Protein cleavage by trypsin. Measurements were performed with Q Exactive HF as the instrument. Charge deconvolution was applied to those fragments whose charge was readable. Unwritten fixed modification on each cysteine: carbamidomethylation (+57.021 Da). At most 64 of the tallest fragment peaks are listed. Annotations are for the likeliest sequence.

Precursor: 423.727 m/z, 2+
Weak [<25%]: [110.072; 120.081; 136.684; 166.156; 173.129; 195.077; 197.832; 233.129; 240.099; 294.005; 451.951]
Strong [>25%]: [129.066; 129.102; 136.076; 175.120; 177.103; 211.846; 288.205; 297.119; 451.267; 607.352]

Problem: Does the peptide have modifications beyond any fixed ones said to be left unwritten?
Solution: Yes. Modification list: cyclisation to pyroglutamate on the N-terminus.

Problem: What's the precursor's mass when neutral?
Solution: 845.439 Da, from (m/z − 1.00728) × 2.

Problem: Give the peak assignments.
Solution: 136.076 [immonium Y] | 175.120 [y1] | 240.099 [b2] | 288.205 [y2] | 297.119 [b3] | 451.267 [y3] | 607.352 [y5]

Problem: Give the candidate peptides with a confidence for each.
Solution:
1) [Gln->pyro-Glu]-QQGVYLR (0.99)

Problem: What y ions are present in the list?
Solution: y1, y2, y3 and y5.

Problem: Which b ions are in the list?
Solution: b2 and b3.

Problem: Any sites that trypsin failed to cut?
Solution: None were missed.